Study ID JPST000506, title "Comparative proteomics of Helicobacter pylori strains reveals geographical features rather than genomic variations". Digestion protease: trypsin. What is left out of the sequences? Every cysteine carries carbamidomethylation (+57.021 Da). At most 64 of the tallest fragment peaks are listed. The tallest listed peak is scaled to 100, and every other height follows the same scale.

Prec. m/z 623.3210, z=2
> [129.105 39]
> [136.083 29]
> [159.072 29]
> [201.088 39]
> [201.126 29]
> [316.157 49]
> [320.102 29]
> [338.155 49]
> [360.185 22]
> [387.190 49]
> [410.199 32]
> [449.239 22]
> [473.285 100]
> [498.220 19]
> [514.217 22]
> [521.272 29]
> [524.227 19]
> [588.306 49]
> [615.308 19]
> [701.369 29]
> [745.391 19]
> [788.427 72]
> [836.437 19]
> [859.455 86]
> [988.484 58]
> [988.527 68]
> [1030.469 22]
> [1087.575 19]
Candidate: TGVEASLDIQGR 90%
Chemical formula: C51H88N16O20
Theoretical neutral mass: 1244.6361 Da
Mass error: -6.9 ppm
Explained intensity: 35%
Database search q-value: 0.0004
From protein: Flagellin B (flaB, Q07911)
Measured neutral mass: 1244.627 Da
Peak identities: 473.285 = y4, 859.455 = y8, 788.427 = y7, 387.190 = b4, 588.306 = y5, 1087.575 = y10